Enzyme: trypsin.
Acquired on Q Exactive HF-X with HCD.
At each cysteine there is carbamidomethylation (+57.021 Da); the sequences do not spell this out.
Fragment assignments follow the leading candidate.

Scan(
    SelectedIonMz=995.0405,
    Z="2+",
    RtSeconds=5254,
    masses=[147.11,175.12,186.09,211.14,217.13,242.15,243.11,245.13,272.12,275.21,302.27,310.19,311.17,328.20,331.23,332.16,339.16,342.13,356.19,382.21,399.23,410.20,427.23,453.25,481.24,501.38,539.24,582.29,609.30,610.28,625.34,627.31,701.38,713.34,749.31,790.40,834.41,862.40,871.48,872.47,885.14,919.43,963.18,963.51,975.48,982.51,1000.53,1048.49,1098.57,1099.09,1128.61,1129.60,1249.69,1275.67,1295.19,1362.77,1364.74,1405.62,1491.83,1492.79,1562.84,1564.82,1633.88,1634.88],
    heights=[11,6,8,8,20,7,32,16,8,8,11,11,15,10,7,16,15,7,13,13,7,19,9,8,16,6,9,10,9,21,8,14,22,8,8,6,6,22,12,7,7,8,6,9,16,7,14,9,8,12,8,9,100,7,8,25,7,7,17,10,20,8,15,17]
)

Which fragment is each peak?
147.11 y1 +K, 275.21 y2 +K, 501.38 y4 +LI, 1249.69 y10, 625.34 y10^2+, 1362.77 y11 +I, 1491.83 y12 +E, 1562.84 y13 +A, 1633.88 y14 +A, 186.09 b2 +AN, 243.11 b3 +G, 356.19 b4 +L, 427.23 b5 +A, 627.31 b7 +AE, 339.16 b4-17, 410.20 b5-17, 481.24 b6-17, 609.30 b7-18, 610.28 b7-17, 328.20 a4, 399.23 a5, 211.14 internal-IP, 242.15 internal-GLA, 272.12 internal-AAE, 342.13 internal-PED, 1634.88 y14 M+1

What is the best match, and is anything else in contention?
{"ANGLAAEIPEDLYMLIKK": "98%"}

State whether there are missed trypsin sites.
It contains 1, located after K17.

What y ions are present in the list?
y1, y2, y4, y10, y11, y12, y13 and y14.

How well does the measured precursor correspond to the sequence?
theoretical_mz=995.0399; error=+0.6 ppm.